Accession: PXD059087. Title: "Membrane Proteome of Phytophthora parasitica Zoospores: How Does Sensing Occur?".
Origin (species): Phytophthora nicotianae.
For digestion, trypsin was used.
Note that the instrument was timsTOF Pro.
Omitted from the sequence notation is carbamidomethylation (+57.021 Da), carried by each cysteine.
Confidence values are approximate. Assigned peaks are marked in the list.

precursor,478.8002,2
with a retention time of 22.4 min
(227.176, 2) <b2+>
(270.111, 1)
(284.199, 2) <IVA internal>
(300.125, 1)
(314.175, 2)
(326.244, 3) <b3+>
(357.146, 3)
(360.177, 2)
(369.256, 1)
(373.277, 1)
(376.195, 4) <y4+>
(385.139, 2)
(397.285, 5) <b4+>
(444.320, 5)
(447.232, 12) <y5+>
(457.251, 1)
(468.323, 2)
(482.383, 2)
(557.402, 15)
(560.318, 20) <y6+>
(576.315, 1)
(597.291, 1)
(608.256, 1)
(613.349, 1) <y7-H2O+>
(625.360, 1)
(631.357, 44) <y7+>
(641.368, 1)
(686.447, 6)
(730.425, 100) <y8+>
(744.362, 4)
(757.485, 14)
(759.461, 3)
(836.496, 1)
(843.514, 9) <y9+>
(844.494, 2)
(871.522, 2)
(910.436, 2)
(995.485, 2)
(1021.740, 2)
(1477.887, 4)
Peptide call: LIVALAGGSR
ID confidence: firm
Modified residues: none
Calculated monoisotopic mass: 955.5815 Da
Share of listed intensity explained: 70%
Cleavages seen: 6 of 9
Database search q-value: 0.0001
Stretches of unproven order: G7-R10
Another precursor seems to contribute: SNAEIALLK/2 at m/z 479.78, with 444.320 y4+, 557.402 y5+, 686.447 y6+, 757.485 y7+